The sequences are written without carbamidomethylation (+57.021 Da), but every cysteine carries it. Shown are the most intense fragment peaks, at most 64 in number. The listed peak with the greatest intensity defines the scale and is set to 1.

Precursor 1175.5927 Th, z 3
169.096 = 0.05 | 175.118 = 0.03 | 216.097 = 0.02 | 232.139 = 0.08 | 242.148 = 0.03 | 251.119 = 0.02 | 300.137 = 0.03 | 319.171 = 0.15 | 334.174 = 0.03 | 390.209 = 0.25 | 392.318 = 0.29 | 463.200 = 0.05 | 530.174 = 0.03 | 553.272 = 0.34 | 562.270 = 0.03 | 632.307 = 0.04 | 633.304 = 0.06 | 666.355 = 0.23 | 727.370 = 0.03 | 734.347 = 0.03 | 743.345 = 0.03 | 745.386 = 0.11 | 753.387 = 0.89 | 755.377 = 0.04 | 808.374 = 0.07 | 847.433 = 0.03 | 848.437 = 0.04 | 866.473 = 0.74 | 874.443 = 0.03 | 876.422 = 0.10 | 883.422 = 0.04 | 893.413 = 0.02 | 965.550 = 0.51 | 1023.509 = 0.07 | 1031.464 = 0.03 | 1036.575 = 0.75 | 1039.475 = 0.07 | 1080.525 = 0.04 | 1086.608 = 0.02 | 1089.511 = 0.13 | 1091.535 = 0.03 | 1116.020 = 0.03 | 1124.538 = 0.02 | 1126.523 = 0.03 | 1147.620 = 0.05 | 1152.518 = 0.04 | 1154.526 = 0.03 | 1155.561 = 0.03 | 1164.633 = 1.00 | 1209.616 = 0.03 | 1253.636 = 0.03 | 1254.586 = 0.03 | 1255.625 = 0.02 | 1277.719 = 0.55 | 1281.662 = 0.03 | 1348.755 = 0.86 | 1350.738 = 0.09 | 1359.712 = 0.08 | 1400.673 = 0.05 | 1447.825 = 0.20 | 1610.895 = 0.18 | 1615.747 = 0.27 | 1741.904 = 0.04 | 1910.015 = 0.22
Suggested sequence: EKMTQIM[Oxidation]FETFNVPAMYVAIQAVLSLYASGR
Confidence in the match: favoured
Close rivals: EKM[Oxidation]TQIMFETFNVPAMYVAIQAVLSLYASGR (outside chance)
The peaks do not settle the modification site.
Observed mass: 3523.756 Da
Ion assignments (best match):
  175.118 y1
  232.139 y2
  319.171 y3
  390.209 y4
  553.272 y5
  666.355 y6
  753.387 y7
  866.473 y8
  965.550 y9
  1036.575 y10
  1164.633 y11
  1277.719 y12
  1348.755 y13
  1447.825 y14
  1610.895 y15
  1910.015 y18
  1154.526 b9
  1615.747 b13
  808.374 b13++
  1039.475 b17++
  1124.538 b19++
  1147.620 y11-NH3
  883.422 b15-H2O++
  1116.020 b19-NH3++
  1126.523 a9
  169.096 int. PA
  216.097 int. ASG
  242.148 int. QI
  300.137 int. PAM
  334.174 int. YVA
  463.200 int. PAMY
  562.270 int. PAMYV
  633.304 int. PAMYVA

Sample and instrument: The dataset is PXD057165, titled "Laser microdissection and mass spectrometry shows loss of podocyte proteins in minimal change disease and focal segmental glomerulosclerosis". The material is from Homo sapiens. Proteolytic enzyme: trypsin. Data acquired on Q Exactive.